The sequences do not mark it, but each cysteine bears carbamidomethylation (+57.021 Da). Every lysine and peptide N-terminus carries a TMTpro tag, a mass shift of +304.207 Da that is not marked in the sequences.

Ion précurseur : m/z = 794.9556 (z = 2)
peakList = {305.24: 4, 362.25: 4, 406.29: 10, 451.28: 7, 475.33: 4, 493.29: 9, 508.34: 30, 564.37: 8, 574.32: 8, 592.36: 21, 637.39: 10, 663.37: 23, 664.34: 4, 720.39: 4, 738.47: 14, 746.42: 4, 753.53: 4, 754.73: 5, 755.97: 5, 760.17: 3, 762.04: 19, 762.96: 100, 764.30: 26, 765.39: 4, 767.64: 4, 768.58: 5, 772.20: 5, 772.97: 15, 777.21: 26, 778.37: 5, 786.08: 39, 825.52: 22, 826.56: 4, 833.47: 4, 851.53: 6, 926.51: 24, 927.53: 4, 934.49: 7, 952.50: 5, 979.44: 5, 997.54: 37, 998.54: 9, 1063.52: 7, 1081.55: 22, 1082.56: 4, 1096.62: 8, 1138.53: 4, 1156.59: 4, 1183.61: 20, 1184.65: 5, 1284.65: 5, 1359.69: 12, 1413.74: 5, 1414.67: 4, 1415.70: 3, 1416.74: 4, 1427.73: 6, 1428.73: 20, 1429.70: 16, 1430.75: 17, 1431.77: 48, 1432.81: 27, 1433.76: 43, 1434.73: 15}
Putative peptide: TSVATSTEGK (0.99)
PTMs: only the fixed ones
Molecular formula: C55[13C]14H119N13[15N]4O24
Calculated monoisotopic mass: 1587.8965 Da
Precursor error: +0.1 ppm
Share of listed intensity explained: 46%
Organism: Homo sapiens
Measured neutral mass: 1587.897 Da
Order not fixed by the main ion series: none
Peak identities:
406.29	b1
451.28	y1
475.33	b2-H2O
493.29	b2
508.34	y2
564.37	a3
574.32	b3-H2O
592.36	b3
637.39	y3
663.37	b4
664.34	b4 13C
720.39	y4-H2O
738.47	y4
746.42	b5-H2O
786.08	p-H2O^2+
825.52	y5
826.56	y5 13C
833.47	b6-H2O
851.53	b6
926.51	y6
927.53	y6 13C
934.49	b7-H2O
952.50	b7
979.44	y7-H2O
997.54	y7
998.54	y7 13C
1063.52	b8-H2O
1081.55	b8
1082.56	b8 13C
1096.62	y8
1138.53	b9
1183.61	y9
1184.65	y9 13C

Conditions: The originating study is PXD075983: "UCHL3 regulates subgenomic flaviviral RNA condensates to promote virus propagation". The origin of the sample is Homo sapiens. Biotin-labelled proteins captured on streptavidin magnetic beads, eluted by boiling, digested, TMT labelled, peptides fractionated; LC-MS/MS on Q Exactive Orbitrap. Recorded for this sample: strain: HEK293; material: streptavidin pulldown of cell lysate; extract: biotinylated proteins (BASU proximity labelling, streptavidin enrichment); mixed conditions: ZIKV sfRNA-BoxB or control RNA motif, Zika virus or mock infection. The proteins underwent trypsin digestion. Data were collected with CID fragmentation on Q Exactive HF. Fragments were measured at unit resolution, so match them within 0.5 m/z.